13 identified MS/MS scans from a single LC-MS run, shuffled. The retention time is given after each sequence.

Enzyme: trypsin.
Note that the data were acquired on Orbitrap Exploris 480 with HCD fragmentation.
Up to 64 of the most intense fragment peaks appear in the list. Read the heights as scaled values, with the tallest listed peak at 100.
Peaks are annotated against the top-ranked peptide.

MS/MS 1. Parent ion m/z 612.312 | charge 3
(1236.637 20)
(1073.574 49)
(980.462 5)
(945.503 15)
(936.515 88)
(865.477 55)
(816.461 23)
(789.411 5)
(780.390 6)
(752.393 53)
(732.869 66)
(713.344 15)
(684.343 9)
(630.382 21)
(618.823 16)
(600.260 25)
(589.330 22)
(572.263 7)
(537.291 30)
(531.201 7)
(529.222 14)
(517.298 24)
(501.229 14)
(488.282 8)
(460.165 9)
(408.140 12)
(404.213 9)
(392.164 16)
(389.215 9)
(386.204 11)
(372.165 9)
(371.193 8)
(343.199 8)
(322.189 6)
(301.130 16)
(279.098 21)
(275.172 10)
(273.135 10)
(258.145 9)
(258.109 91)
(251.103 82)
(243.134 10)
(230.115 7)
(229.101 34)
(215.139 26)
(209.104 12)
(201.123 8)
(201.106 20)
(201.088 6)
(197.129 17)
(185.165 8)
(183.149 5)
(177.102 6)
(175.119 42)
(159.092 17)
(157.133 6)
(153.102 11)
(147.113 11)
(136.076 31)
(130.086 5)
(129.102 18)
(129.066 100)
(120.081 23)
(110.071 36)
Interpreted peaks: [(175.119, "y1 +R"), (389.215, "y3 +VD"), (488.282, "y4 +V"), (589.330, "y5 +T"), (752.393, "y6 +Y"), (865.477, "y7 +I"), (936.515, "y8 +A"), (1073.574, "y9 +H"), (537.291, "y9(2+)"), (1236.637, "y10 +Y"), (618.823, "y10(2+)"), (684.343, "y11(2+) +M"), (732.869, "y12(2+) +P"), (789.411, "y13(2+) +I"), (129.066, "b2 +GA"), (258.109, "b3 +E"), (371.193, "b4 +I"), (230.115, "a3"), (343.199, "a4"), (201.088, "AE internal"), (201.106, "PM-CO internal"), (201.123, "TV internal"), (209.104, "HA internal"), (215.139, "EI-CO internal"), (229.101, "PM internal"), (243.134, "EI internal"), (273.135, "YH-CO internal"), (301.130, "YH internal"), (322.189, "HAI internal"), (372.165, "YHA internal"), (392.164, "PMY internal"), (529.222, "PMYH internal"), (600.260, "PMYHA internal"), (713.344, "PMYHAI internal"), (110.071, "imm. H"), (136.076, "imm. Y")]
Peptide candidates:
- GAEIPMYHAIYTVVDR: very high
Likely also present: DYEWILEQK (2+), giving y1 147.113, y2 275.172, b2 279.098, y3 404.213, b3 408.140, y4 517.298, y5 630.382, y6 816.461, y7 945.503
RT: 64.4 min

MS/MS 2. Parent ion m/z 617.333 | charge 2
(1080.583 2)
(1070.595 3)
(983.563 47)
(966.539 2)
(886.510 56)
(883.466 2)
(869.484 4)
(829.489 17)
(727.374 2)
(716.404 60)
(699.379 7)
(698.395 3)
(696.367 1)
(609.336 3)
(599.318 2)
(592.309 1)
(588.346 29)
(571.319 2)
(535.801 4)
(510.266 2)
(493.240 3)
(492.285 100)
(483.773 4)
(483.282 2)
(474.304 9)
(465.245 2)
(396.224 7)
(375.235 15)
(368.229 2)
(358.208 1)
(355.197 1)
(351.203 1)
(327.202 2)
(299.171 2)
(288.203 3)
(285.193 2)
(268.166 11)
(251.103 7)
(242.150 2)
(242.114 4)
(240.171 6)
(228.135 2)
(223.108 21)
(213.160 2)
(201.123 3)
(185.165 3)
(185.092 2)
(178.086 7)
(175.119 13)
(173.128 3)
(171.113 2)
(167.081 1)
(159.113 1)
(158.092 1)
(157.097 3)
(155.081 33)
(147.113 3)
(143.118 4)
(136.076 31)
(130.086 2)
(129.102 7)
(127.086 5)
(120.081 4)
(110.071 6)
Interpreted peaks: [(175.119, "y1 +R"), (288.203, "y2 +I"), (375.235, "y3 +S"), (474.304, "y4 +V"), (588.346, "y5 +N"), (716.404, "y6 +Q"), (829.489, "y7 +I"), (886.510, "y8 +G"), (983.563, "y9 +P"), (492.285, "y9(2+)"), (1070.595, "y10 +S"), (535.801, "y10(2+)"), (251.103, "b2 +YS"), (158.092, "y1-NH3"), (358.208, "y3-NH3"), (571.319, "y5-NH3"), (698.395, "y6-H2O"), (699.379, "y6-NH3"), (869.484, "y8-NH3"), (966.539, "y9-NH3"), (483.282, "y9-H2O(2+)"), (483.773, "y9-NH3(2+)"), (223.108, "a2"), (127.086, "PG-CO internal"), (143.118, "GI-CO internal"), (155.081, "PG internal"), (157.097, "SP-CO internal"), (167.081, "SP-H2O internal"), (171.113, "GI internal"), (173.128, "SI-CO internal"), (185.092, "SP internal"), (201.123, "SI internal"), (242.114, "SPG internal"), (242.150, "IQ internal"), (268.166, "PGI internal"), (299.171, "GIQ internal"), (355.197, "SPGI internal"), (396.224, "PGIQ internal"), (510.266, "PGIQN internal"), (609.336, "PGIQNV internal"), (136.076, "imm. Y")]
Peptide candidates:
- YSPGIQNVSIR: very high
RT: 52.7 min

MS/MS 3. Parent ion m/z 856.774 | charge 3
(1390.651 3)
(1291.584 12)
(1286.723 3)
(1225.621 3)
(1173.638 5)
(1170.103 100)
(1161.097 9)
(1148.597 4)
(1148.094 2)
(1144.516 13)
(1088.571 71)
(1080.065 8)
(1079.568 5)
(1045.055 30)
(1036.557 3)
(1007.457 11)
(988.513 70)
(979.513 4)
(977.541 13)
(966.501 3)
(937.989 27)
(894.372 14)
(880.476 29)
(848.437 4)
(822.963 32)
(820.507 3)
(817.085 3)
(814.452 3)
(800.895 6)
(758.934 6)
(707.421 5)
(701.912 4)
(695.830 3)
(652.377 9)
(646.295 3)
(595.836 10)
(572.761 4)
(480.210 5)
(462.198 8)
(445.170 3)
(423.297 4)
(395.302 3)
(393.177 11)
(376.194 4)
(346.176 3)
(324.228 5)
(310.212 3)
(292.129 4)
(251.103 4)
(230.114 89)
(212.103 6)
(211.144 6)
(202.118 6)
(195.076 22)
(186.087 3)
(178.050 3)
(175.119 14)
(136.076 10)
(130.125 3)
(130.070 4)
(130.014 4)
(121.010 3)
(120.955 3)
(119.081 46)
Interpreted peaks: [(175.119, "y1 +R"), (977.541, "y9"), (595.836, "y11(2+) +GR"), (652.377, "y12(2+) +L"), (701.912, "y13(2+) +V"), (758.934, "y14(2+) +N"), (822.963, "y15(2+) +Q"), (937.989, "y17(2+) +DD"), (988.513, "y18(2+) +T"), (1045.055, "y19(2+) +L"), (1088.571, "y20(2+) +S"), (1170.103, "y21(2+) +Y"), (230.114, "b2 +TQ"), (393.177, "b3 +Y"), (480.210, "b4 +S"), (1173.638, "y11-NH3"), (1286.723, "y12-NH3"), (814.452, "y15-NH3(2+)"), (979.513, "y18-H2O(2+)"), (1079.568, "y20-H2O(2+)"), (1080.065, "y20-NH3(2+)"), (1161.097, "y21-H2O(2+)"), (1225.621, "y22-NH3(2+)"), (212.103, "b2-H2O"), (462.198, "b4-H2O"), (202.118, "a2"), (251.103, "YS internal"), (292.129, "QY internal"), (136.076, "imm. Y")]
Peptide candidates:
- TQYSLTDDQNVLGRPSGFTITVR: very high
RT: 62.9 min

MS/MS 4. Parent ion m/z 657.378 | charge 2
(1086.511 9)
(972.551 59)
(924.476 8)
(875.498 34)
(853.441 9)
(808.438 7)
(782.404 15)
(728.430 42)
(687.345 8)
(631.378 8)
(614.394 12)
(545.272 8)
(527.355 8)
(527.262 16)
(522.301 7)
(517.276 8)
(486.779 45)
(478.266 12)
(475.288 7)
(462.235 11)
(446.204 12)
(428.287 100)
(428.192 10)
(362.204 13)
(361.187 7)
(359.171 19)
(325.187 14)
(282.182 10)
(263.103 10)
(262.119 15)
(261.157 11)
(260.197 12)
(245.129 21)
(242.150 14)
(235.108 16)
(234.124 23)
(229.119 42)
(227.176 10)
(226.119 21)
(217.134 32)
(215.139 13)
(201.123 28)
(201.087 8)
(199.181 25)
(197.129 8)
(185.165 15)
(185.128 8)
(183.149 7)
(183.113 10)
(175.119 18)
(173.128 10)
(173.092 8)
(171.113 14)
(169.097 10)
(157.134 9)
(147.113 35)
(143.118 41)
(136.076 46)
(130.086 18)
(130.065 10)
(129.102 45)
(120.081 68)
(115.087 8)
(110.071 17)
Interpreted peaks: [(147.113, "y1 +K"), (260.197, "y2 +L"), (428.287, "y4 +PA"), (527.355, "y5 +V"), (728.430, "y7 +NS"), (875.498, "y8 +F"), (972.551, "y9 +P"), (486.779, "y9(2+)"), (229.119, "b2 +LD"), (129.102, "y1-H2O"), (130.086, "y1-NH3"), (478.266, "y9-NH3(2+)"), (201.123, "a2"), (157.134, "AL-CO internal"), (169.097, "PA internal"), (185.128, "AL internal"), (197.129, "VP internal"), (217.134, "PF-CO internal"), (234.124, "FN-CO internal"), (245.129, "PF internal"), (262.119, "FN internal"), (282.182, "PAL internal"), (359.171, "PFN internal"), (446.204, "PFNS internal"), (545.272, "PFNSV internal"), (120.081, "imm. F")]
Peptide candidates:
- LDIPFNSVPALK: very high
RT: 68.6 min

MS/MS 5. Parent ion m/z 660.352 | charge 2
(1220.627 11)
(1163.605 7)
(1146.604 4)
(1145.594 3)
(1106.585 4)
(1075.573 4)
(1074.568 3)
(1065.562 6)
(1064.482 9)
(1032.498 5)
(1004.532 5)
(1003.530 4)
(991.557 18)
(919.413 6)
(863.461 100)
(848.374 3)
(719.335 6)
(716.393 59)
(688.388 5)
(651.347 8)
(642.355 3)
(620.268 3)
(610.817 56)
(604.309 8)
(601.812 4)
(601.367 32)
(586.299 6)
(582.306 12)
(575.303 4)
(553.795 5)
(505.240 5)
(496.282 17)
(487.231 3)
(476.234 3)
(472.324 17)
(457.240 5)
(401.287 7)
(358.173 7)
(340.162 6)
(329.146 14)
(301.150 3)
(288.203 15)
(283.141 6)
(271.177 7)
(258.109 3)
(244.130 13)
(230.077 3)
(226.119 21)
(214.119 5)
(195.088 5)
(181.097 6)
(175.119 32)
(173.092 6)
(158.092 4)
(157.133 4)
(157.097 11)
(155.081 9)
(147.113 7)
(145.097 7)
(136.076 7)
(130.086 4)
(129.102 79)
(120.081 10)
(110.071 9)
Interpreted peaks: [(175.119, "y1 +R"), (288.203, "y2 +I"), (401.287, "y3 +I"), (472.324, "y4 +A"), (601.367, "y5 +E"), (716.393, "y6 +D"), (863.461, "y7 +F"), (991.557, "y8 +K"), (496.282, "y8(2+)"), (1106.585, "y9 +D"), (553.795, "y9(2+)"), (1163.605, "y10 +G"), (582.306, "y10(2+)"), (1220.627, "y11 +G"), (610.817, "y11(2+)"), (157.097, "b2 +VG"), (214.119, "b3 +G"), (329.146, "b4 +D"), (457.240, "b5 +K"), (604.309, "b6 +F"), (719.335, "b7 +D"), (848.374, "b8 +E"), (919.413, "b9 +A"), (1032.498, "b10 +I"), (158.092, "y1-NH3"), (271.177, "y2-NH3"), (601.812, "y11-H2O(2+)"), (586.299, "b6-H2O"), (129.102, "a2"), (301.150, "a4"), (651.347, "p-H2O(2+)"), (230.077, "GGD internal"), (244.130, "DK internal"), (358.173, "GGDK internal"), (120.081, "imm. F")]
Peptide candidates:
- VGGDKFDEAIIR: very high
RT: 52.1 min

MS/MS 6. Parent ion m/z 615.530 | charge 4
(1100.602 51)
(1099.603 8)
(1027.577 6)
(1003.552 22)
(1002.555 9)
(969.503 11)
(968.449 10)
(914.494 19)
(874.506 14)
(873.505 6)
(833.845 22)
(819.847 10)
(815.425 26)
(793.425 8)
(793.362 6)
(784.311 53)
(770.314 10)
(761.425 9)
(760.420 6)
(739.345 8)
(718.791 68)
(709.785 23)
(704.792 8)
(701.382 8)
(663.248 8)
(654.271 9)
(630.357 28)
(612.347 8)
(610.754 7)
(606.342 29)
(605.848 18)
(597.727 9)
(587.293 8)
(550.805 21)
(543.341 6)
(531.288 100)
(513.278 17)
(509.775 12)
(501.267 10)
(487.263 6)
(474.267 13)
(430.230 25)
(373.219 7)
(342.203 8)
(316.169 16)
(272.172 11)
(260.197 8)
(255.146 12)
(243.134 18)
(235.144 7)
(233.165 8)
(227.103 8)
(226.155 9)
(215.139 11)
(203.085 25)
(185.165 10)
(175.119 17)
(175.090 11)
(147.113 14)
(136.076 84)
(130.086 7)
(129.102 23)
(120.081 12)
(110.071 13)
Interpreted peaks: [(175.119, "y1 +R"), (272.172, "y2 +P"), (373.219, "y3 +T"), (474.267, "y4 +T"), (531.288, "y5 +G"), (630.357, "y6 +V"), (793.425, "y7 +Y"), (243.134, "b2 +IE"), (342.203, "b3 +V"), (610.754, "b10(2+)"), (654.271, "b11(2+) +S"), (718.791, "b12(2+) +E"), (784.311, "b13(2+) +M"), (833.845, "b14(2+) +V"), (255.146, "y2-NH3"), (513.278, "y5-H2O"), (612.347, "y6-H2O"), (709.785, "b12-H2O(2+)"), (215.139, "a2"), (110.071, "imm. H"), (136.076, "imm. Y")]
Peptide candidates:
- IEVVDHDC[Carbamidomethyl]DHSEMVYVGTTPR: very high
RT: 52.2 min

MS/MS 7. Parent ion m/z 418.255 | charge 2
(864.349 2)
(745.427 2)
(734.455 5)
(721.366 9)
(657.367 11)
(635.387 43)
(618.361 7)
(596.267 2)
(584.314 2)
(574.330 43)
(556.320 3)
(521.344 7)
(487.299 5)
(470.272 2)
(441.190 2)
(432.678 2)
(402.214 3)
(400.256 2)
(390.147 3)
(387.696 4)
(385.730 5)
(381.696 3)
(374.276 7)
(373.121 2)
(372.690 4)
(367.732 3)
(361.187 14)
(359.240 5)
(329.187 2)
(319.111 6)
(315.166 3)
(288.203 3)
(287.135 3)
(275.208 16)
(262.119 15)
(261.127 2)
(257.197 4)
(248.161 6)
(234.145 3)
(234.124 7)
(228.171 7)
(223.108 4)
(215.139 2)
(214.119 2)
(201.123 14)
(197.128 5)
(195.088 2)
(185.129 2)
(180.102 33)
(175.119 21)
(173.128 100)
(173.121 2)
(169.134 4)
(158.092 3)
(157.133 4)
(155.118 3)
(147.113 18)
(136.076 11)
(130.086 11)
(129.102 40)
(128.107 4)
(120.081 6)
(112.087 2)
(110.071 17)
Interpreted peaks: [(147.113, "y1 +K"), (275.208, "y2 +K"), (374.276, "y3 +V"), (521.344, "y4 +F"), (635.387, "y5 +N"), (734.455, "y6 +V"), (367.732, "y6(2+)"), (201.123, "b2 +TV"), (315.166, "b3 +N"), (129.102, "y1-H2O"), (130.086, "y1-NH3"), (257.197, "y2-H2O"), (618.361, "y5-NH3"), (173.128, "a2"), (214.119, "VN internal"), (228.171, "VK internal"), (234.124, "NF-CO internal"), (262.119, "NF internal"), (361.187, "VNF internal"), (120.081, "imm. F")]
Peptide candidates:
- TVNFVKK: very high
RT: 36.5 min

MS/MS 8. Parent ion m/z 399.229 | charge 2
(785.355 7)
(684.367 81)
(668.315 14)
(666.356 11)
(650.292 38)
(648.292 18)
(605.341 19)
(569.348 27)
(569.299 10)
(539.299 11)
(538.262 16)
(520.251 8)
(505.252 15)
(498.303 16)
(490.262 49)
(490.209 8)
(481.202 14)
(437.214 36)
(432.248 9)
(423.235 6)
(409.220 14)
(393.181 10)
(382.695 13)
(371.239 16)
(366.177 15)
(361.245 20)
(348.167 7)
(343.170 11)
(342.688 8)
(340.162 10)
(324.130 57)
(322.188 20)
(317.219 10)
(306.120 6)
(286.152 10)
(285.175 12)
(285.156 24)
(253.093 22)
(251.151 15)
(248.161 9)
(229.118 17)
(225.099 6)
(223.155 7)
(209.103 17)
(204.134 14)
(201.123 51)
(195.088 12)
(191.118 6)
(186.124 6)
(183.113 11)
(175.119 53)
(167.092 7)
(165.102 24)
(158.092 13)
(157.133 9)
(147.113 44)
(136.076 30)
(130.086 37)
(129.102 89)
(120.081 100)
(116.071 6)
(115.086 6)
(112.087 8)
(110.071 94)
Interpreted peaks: [(147.113, "y1 +K"), (248.161, "y2 +T"), (361.245, "y3 +L"), (498.303, "y4 +H"), (285.175, "y5(2+) +A"), (684.367, "y6 +D"), (342.688, "y6(2+)"), (229.118, "b2 +ID"), (437.214, "b4 +AH"), (129.102, "y1-H2O"), (130.086, "y1-NH3"), (666.356, "y6-H2O"), (201.123, "a2"), (409.220, "a4"), (322.188, "AHL internal"), (324.130, "DAH internal"), (423.235, "AHLT internal"), (110.071, "imm. H")]
Peptide candidates:
- IDAHLTK: very high
RT: 35.8 min

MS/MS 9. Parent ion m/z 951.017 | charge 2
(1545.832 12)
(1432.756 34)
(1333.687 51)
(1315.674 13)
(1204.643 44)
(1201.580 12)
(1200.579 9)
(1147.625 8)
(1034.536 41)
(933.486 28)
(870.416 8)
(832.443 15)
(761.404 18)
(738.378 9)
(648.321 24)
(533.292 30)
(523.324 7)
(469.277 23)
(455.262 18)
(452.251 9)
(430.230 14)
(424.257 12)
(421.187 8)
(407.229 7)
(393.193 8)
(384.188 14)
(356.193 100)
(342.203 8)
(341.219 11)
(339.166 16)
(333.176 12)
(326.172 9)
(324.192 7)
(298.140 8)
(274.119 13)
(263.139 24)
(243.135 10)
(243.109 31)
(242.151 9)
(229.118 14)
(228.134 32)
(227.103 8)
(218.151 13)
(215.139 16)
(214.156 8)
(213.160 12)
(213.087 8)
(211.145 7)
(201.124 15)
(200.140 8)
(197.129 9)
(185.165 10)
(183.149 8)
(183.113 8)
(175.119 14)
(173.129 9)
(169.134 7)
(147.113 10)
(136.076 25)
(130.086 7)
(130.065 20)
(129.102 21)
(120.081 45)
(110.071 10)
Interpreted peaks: [(147.113, "y1 +K"), (218.151, "y2 +A"), (333.176, "y3 +D"), (533.292, "y5 +SL"), (648.321, "y6 +D"), (761.404, "y7 +L"), (832.443, "y8 +A"), (933.486, "y9 +T"), (1034.536, "y10 +T"), (1147.625, "y11 +L"), (1204.643, "y12 +G"), (1333.687, "y13 +E"), (1432.756, "y14 +V"), (1545.832, "y15 +L"), (228.134, "b2 +IN"), (356.193, "b3 +Q"), (469.277, "b4 +L"), (129.102, "y1-H2O"), (130.086, "y1-NH3"), (201.124, "y2-NH3"), (1315.674, "y13-H2O"), (339.166, "b3-NH3"), (452.251, "b4-NH3"), (200.140, "a2"), (185.165, "LV-CO internal"), (197.129, "LT-H2O internal"), (213.160, "LV internal"), (214.156, "QL-CO internal"), (215.139, "LT internal"), (229.118, "VE internal"), (242.151, "QL internal"), (243.109, "NQ internal"), (324.192, "LVE-H2O internal"), (341.219, "QLV internal"), (342.203, "LVE internal"), (455.262, "NQLV internal")]
Peptide candidates:
- INQLVEGLTTALDSLDAK: very high
RT: 75.8 min

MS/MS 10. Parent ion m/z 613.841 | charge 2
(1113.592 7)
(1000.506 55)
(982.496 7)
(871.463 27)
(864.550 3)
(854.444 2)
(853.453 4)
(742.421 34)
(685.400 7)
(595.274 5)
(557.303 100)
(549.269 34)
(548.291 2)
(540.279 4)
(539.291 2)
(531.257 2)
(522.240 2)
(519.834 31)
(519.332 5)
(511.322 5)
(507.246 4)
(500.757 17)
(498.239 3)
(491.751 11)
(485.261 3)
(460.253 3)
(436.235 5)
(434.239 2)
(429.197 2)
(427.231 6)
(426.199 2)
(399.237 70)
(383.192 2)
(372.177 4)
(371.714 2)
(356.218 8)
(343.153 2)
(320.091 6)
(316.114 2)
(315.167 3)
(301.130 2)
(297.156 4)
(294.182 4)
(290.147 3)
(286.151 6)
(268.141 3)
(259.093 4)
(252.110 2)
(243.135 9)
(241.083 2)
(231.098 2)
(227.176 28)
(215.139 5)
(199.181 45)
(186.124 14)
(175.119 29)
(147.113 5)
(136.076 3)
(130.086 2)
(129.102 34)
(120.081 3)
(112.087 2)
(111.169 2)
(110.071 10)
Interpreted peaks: [(175.119, "y1 +R"), (290.147, "y2 +D"), (460.253, "y4 +AV"), (557.303, "y5 +P"), (685.400, "y6 +K"), (742.421, "y7 +G"), (371.714, "y7(2+)"), (871.463, "y8 +E"), (436.235, "y8(2+)"), (1000.506, "y9 +E"), (500.757, "y9(2+)"), (1113.592, "y10 +L"), (227.176, "b2 +IL"), (356.218, "b3 +E"), (485.261, "b4 +E"), (539.291, "y5-H2O"), (540.279, "y5-NH3"), (853.453, "y8-H2O"), (854.444, "y8-NH3"), (427.231, "y8-H2O(2+)"), (982.496, "y9-H2O"), (491.751, "y9-H2O(2+)"), (548.291, "y10-H2O(2+)"), (199.181, "a2"), (186.124, "GK internal"), (215.139, "LE-CO internal"), (231.098, "EE-CO internal"), (241.083, "EE-H2O internal"), (243.135, "LE internal"), (259.093, "EE internal"), (297.156, "EGK-H2O internal"), (315.167, "EGK internal"), (316.114, "EEG internal"), (372.177, "LEE internal"), (383.192, "PAVD internal"), (429.197, "LEEG internal"), (112.087, "imm. R-NH3")]
Peptide candidates:
- ILEEGKPAVDR: very high
RT: 40.0 min

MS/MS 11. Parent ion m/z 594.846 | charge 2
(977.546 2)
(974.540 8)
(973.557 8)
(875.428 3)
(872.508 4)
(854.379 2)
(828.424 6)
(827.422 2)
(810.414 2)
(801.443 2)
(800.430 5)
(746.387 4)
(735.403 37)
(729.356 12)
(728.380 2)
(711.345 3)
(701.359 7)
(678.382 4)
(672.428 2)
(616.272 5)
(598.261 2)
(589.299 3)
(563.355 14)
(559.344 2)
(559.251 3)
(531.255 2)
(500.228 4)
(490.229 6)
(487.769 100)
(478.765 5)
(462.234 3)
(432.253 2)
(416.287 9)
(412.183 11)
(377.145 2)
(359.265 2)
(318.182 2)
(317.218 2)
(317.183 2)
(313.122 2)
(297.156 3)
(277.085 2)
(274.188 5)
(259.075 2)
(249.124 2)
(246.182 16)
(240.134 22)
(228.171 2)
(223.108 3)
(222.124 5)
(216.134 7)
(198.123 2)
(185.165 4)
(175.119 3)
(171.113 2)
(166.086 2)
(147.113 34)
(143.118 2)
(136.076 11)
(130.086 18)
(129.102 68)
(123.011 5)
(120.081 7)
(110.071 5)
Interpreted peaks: [(147.113, "y1 +K"), (246.182, "y2 +V"), (317.218, "y3 +A"), (559.344, "y5 +LE"), (672.428, "y6 +I"), (872.508, "y8 +AE"), (973.557, "y9 +T"), (216.134, "b2 +SK"), (317.183, "b3 +T"), (129.102, "y1-H2O"), (130.086, "y1-NH3"), (228.171, "y2-H2O"), (478.765, "y9-NH3(2+)"), (198.123, "b2-H2O")]
Peptide candidates:
- SKTAEILEAVK: very high
RT: 50.2 min

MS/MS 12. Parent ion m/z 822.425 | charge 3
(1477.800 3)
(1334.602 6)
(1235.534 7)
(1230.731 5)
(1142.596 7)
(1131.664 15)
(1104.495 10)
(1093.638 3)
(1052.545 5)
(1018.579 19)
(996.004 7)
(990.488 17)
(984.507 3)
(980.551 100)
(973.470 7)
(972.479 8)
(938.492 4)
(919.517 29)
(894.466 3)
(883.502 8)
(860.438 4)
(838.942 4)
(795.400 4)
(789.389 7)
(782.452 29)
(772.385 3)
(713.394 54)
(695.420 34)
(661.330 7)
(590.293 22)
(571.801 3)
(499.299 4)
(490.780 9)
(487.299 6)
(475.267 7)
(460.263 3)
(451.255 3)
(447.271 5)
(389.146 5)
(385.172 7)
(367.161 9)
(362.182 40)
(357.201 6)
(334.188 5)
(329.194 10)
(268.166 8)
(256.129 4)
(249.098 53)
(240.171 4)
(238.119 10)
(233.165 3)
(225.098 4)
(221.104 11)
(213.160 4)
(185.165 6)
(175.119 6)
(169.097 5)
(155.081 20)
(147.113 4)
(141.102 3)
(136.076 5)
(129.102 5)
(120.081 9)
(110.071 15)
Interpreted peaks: [(175.119, "y1 +R"), (329.194, "y3 +PG"), (499.299, "y5 +GL"), (695.420, "y7 +PV"), (782.452, "y8 +S"), (919.517, "y9 +H"), (460.263, "y9(2+)"), (1018.579, "y10 +V"), (1131.664, "y11 +I"), (1230.731, "y12 +V"), (838.942, "y16(2+)"), (938.492, "y18(2+) +AQ"), (996.004, "y19(2+) +D"), (1052.545, "y20(2+) +L"), (249.098, "b2 +[Gln->pyro-Glu]-QH"), (362.182, "b3 +L"), (475.267, "b4 +L"), (590.293, "b5 +D"), (661.330, "b6 +A"), (789.389, "b7 +Q"), (1104.495, "b10 +AED"), (1235.534, "b11 +M"), (1334.602, "b12 +V"), (451.255, "y9-H2O(2+)"), (894.466, "y17-NH3(2+)"), (221.104, "a2"), (334.188, "a3"), (447.271, "a4"), (155.081, "PG internal"), (185.165, "VI-CO internal"), (213.160, "VI internal"), (225.098, "HS internal"), (268.166, "GLP internal"), (110.071, "imm. H")]
Peptide candidates:
- [Gln->pyro-Glu]-QHLLDAQAEDMVIVHSPVGLPGR: very high
RT: 68.3 min

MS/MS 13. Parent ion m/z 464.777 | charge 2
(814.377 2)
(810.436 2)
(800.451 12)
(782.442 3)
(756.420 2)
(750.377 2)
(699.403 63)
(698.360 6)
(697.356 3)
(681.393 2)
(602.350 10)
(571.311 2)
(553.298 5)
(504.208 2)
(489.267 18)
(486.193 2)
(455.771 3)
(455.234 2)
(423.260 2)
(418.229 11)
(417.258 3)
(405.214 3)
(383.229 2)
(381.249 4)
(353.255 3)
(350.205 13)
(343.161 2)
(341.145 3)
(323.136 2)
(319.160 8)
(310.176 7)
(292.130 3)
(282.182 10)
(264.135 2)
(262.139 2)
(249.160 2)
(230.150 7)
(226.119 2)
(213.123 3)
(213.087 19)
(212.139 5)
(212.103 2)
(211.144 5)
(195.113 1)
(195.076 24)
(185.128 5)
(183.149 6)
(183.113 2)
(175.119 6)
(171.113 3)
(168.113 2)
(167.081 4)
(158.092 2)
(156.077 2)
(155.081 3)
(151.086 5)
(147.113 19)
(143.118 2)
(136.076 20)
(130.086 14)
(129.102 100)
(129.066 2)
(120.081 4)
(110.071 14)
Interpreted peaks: [(147.113, "y1 +K"), (262.139, "y2 +D"), (319.160, "y3 +G"), (418.229, "y4 +V"), (489.267, "y5 +A"), (602.350, "y6 +L"), (699.403, "y7 +P"), (350.205, "y7(2+)"), (800.451, "y8 +T"), (230.150, "b2 +KT"), (782.442, "b8"), (129.102, "y1-H2O"), (130.086, "y1-NH3"), (681.393, "y7-H2O"), (212.139, "b2-H2O"), (213.123, "b2-NH3"), (310.176, "b3-NH3"), (423.260, "b4-NH3"), (455.771, "p-H2O(2+)"), (143.118, "AV-CO internal"), (171.113, "AV internal"), (183.149, "PL-CO internal"), (185.128, "LA internal"), (211.144, "PL internal"), (282.182, "PLA internal"), (343.161, "AVGD internal"), (381.249, "PLAV internal"), (383.229, "TPLA internal"), (553.298, "PLAVGD internal")]
Peptide candidates:
- KTPLAVGDK: very high
RT: 36.7 min